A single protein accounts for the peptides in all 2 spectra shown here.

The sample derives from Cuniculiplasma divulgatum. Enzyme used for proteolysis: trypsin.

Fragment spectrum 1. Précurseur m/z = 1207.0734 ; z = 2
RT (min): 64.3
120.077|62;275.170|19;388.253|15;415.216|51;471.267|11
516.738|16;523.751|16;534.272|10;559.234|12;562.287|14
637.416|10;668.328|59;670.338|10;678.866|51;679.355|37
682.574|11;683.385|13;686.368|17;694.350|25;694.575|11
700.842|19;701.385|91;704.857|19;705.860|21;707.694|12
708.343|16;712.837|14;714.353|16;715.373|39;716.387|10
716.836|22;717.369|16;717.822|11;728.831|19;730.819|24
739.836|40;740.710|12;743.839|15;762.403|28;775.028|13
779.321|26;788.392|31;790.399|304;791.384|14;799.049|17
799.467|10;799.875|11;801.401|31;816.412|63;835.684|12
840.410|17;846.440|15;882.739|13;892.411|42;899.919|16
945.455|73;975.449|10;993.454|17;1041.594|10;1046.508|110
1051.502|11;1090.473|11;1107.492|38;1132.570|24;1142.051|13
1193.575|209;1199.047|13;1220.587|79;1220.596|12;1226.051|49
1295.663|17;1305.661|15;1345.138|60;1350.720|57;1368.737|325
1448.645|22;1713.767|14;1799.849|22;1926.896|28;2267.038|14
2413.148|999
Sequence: INESDYGLTGGIFTEDPSEIQK, 0.99
Annotation: 275.170: y2, 388.253: y3, 559.234: b5, 683.385: y6-H2O, 701.385: y6, 779.321: b7, 816.412: y7, 846.440: y16²⁺, 892.411: b8, 945.455: y8, 975.449: b9-H2O, 993.454: b9, 1046.508: y9, 1090.473: b11-NH3, 1107.492: b11, 1193.575: y10, 1220.587: b12, 2267.038: b21, 2413.148: prec

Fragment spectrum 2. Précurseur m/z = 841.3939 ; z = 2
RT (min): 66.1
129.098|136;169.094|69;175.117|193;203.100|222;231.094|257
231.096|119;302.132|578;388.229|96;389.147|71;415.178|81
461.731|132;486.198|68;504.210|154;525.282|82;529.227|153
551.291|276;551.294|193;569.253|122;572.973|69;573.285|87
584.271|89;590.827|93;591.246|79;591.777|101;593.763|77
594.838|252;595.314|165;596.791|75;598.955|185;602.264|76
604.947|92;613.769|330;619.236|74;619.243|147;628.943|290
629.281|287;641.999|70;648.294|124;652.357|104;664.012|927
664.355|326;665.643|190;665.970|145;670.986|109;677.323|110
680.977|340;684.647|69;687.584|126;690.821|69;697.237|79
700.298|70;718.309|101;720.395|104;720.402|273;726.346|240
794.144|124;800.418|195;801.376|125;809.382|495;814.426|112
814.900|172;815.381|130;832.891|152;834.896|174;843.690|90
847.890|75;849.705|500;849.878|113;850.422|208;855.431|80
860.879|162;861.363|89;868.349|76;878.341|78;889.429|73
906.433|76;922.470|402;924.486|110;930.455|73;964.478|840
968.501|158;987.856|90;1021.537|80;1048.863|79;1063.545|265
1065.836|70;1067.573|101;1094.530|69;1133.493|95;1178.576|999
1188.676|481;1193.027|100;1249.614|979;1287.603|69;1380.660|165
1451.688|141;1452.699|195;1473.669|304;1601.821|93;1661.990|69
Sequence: TEAMADVDEGIDFLR, 0.99
Annotation: 175.117: y1, 203.100: a2, 231.096: b2, 302.132: b3, 389.147: AMAD internal, 486.198: b5-H2O, 504.210: b5, 591.246: a6, 619.236: b6, 690.821: y12²⁺, 700.298: b7-H2O, 718.309: b7, 720.402: y6, 726.346: y13²⁺, 832.891: prec-NH3²⁺, 964.478: y8, 1063.545: y9, 1178.576: y10, 1249.614: y11, 1380.660: y12, 1451.688: y13, 1452.699: y13 isotope

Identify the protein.
L-glutamate gamma-semialdehyde dehydrogenase (CPM_1334, A0A1N5VFG4).

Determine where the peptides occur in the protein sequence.
TEAMADVDEGIDFLR (129-143), INESDYGLTGGIFTEDPSEIQK (434-455).

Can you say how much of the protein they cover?
Coverage by residue: 37 of 516 (7%).